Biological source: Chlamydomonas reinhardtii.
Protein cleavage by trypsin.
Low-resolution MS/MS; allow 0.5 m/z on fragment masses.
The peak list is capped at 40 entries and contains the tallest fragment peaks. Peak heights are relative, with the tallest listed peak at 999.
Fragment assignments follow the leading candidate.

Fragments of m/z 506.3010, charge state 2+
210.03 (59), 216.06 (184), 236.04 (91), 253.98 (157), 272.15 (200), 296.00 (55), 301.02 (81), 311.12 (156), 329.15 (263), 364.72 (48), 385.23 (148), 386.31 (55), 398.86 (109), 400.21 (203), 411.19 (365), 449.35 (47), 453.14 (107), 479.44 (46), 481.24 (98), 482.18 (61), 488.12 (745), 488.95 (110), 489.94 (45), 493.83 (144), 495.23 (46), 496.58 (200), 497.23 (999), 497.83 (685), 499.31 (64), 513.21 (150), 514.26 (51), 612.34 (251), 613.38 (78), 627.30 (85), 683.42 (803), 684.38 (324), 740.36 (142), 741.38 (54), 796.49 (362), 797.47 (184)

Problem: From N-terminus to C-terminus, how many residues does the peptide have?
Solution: Residue count: 9.

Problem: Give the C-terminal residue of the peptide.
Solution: Arginine [R].

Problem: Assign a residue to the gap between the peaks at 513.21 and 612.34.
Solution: It works out to 99.13, which fits valine (V) (residue mass 99.07).

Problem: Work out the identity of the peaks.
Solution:
216.06,b2
272.15,y2
301.02,a3
311.12,b3-H2O
329.15,b3
385.23,y3
386.31,y3 13C
398.86,y7(2+)
400.21,b4
449.35,y8(2+)
481.24,b5-H2O
495.23,y4-H2O
497.23,p-H2O(2+)
499.31,b5
513.21,y4
514.26,y4 13C
612.34,y5
613.38,y5 13C
627.30,b6
683.42,y6
684.38,y6 13C
740.36,b7
741.38,b7 13C
796.49,y7
797.47,y7 13C

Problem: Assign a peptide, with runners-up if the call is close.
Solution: NTIAVQLPR (almost certain)

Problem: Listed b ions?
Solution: b2, b3, b4, b5, b6 and b7.

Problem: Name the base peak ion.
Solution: m/z 497.23 is labelled p-H2O(2+), which refers to the whole peptide after loss of water.